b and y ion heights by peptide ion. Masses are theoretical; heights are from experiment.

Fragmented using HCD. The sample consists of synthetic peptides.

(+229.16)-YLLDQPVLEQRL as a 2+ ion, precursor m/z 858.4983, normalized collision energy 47
mz: 393.234 abundance: 999 ann: b1
mz: 734.429 abundance: 689 ann: b4
mz: 506.318 abundance: 599 ann: b2
mz: 862.487 abundance: 350 ann: b5
mz: 416.262 abundance: 290 ann: y3
mz: 619.402 abundance: 230 ann: b3
mz: 545.304 abundance: 170 ann: y4
mz: 982.568 abundance: 170 ann: y8
mz: 658.388 abundance: 90 ann: y5
mz: 288.203 abundance: 80 ann: y2
mz: 854.509 abundance: 80 ann: y7
mz: 549.301 abundance: 60 ann: y9 2+
mz: 959.540 abundance: 40 ann: b6
mz: 1210.679 abundance: 40 ann: y10
mz: 132.102 abundance: 30 ann: y1
mz: 1097.595 abundance: 30 ann: y9
mz: 1058.608 abundance: 20 ann: b7

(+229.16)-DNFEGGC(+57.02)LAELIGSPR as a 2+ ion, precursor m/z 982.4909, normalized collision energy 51
mz: 345.197 abundance: 999 ann: b1
mz: 459.240 abundance: 719 ann: b2
mz: 735.351 abundance: 629 ann: b4
mz: 606.308 abundance: 539 ann: b3
mz: 849.394 abundance: 529 ann: b6
mz: 1009.425 abundance: 490 ann: b7
mz: 175.119 abundance: 380 ann: y1
mz: 272.172 abundance: 330 ann: y2
mz: 792.373 abundance: 320 ann: b5
mz: 416.225 abundance: 160 ann: y4
mz: 642.393 abundance: 120 ann: y6
mz: 1122.509 abundance: 80 ann: b8
mz: 359.204 abundance: 70 ann: y3
mz: 529.309 abundance: 70 ann: y5
mz: 1193.546 abundance: 50 ann: b9
mz: 842.473 abundance: 40 ann: y8
mz: 771.436 abundance: 30 ann: y7
mz: 1229.631 abundance: 30 ann: y12
mz: 1322.588 abundance: 30 ann: b10

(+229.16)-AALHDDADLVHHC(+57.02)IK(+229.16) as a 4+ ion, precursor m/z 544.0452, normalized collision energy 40
mz: 485.328 abundance: 999 ann: b3
mz: 519.756 abundance: 989 ann: b8 2+
mz: 649.390 abundance: 789 ann: y3
mz: 372.244 abundance: 739 ann: b2
mz: 376.276 abundance: 400 ann: y1
mz: 489.360 abundance: 400 ann: y2
mz: 426.724 abundance: 380 ann: b6 2+
mz: 786.449 abundance: 360 ann: y4
mz: 393.728 abundance: 330 ann: y4 2+
mz: 462.258 abundance: 210 ann: y5 2+
mz: 369.211 abundance: 200 ann: b5 2+
mz: 1038.505 abundance: 170 ann: b8
mz: 301.207 abundance: 160 ann: b1
mz: 311.697 abundance: 150 ann: b4 2+
mz: 923.508 abundance: 140 ann: y5
mz: 576.298 abundance: 130 ann: b9 2+
mz: 1151.589 abundance: 110 ann: b9
mz: 1250.658 abundance: 100 ann: b10
mz: 776.393 abundance: 80 ann: y11 2+
mz: 622.387 abundance: 60 ann: b4
mz: 661.366 abundance: 50 ann: y9 2+
mz: 568.334 abundance: 40 ann: y7 2+
mz: 718.880 abundance: 40 ann: y10 2+
mz: 737.414 abundance: 40 ann: b5
mz: 852.441 abundance: 40 ann: b6
mz: 625.847 abundance: 30 ann: y8 2+
mz: 511.792 abundance: 20 ann: y6 2+
mz: 563.617 abundance: 20 ann: y12 3+
mz: 694.362 abundance: 20 ann: b11 2+
mz: 1022.577 abundance: 20 ann: y6

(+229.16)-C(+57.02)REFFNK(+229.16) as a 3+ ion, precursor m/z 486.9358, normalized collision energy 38
mz: 490.319 abundance: 999 ann: y2
mz: 376.276 abundance: 689 ann: y1
mz: 637.387 abundance: 529 ann: y3
mz: 338.176 abundance: 210 ann: b3 2+
mz: 273.655 abundance: 200 ann: b2 2+
mz: 784.456 abundance: 180 ann: y4
mz: 390.201 abundance: 120 ann: b1
mz: 542.266 abundance: 120 ann: b6 2+
mz: 485.244 abundance: 80 ann: b5 2+
mz: 411.710 abundance: 70 ann: b4 2+
mz: 675.345 abundance: 70 ann: b3
mz: 1083.524 abundance: 70 ann: b6
mz: 913.498 abundance: 60 ann: y5
mz: 535.303 abundance: 50 ann: y6 2+

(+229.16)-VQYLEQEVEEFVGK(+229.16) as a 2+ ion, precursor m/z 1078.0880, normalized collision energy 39
mz: 433.297 abundance: 999 ann: y2
mz: 457.297 abundance: 929 ann: b2
mz: 329.239 abundance: 839 ann: b1
mz: 620.361 abundance: 589 ann: b3
mz: 376.276 abundance: 370 ann: y1
mz: 733.445 abundance: 370 ann: b4
mz: 532.366 abundance: 360 ann: y3
mz: 862.487 abundance: 340 ann: b5
mz: 679.434 abundance: 310 ann: y4
mz: 1119.588 abundance: 280 ann: b7
mz: 990.546 abundance: 190 ann: b6
mz: 808.477 abundance: 170 ann: y5
mz: 937.519 abundance: 160 ann: y6
mz: 1036.588 abundance: 140 ann: y7
mz: 1218.657 abundance: 120 ann: b8
mz: 1347.699 abundance: 110 ann: b9
mz: 1476.742 abundance: 110 ann: b10
mz: 1165.630 abundance: 90 ann: y8
mz: 1422.731 abundance: 80 ann: y10
mz: 1293.689 abundance: 70 ann: y9
mz: 1535.815 abundance: 40 ann: y11
mz: 1623.810 abundance: 40 ann: b11
mz: 1722.879 abundance: 30 ann: b12
mz: 1698.879 abundance: 20 ann: y12
mz: 1826.937 abundance: 10 ann: y13